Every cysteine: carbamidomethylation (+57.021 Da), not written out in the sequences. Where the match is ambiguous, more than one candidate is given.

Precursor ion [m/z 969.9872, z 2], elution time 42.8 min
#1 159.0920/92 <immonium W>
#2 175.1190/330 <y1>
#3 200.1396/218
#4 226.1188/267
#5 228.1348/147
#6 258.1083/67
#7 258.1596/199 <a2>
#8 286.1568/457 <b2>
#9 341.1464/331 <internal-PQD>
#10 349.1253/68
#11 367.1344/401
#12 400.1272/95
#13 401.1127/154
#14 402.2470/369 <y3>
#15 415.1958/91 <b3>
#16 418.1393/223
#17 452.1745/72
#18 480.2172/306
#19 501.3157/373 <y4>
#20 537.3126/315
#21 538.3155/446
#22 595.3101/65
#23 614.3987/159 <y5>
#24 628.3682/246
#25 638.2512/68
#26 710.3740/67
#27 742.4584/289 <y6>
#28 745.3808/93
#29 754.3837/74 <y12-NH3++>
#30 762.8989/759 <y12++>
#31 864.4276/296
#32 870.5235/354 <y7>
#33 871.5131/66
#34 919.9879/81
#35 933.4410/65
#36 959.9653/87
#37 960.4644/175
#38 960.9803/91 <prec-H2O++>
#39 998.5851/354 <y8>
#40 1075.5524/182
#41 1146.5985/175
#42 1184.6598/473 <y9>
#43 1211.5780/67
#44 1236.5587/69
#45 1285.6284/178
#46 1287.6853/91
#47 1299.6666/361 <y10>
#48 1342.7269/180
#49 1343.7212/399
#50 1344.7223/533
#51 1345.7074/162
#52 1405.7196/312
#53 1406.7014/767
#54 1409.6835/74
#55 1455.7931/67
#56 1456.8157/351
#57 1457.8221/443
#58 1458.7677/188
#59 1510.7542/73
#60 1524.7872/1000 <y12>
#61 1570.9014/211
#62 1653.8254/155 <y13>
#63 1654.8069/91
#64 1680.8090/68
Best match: VWEPQDWQQQLVNIR
Confidence in the match: 90%
PTMs: none; Matched intensity: 42%; Bond coverage: 11 of 14; Source protein: Endonuclease III-like protein 1 (NTHL1, P78549); Residues: 78-92

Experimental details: The sample analysed here came from Homo sapiens. Sample conditions: run type: fraction series; strain: Hep3B; material: cells; health: hepatocellular carcinoma; method: Q Exactive, data-dependent LC-MS/MS; fraction: fraction 13. Acquired with HCD fragmentation.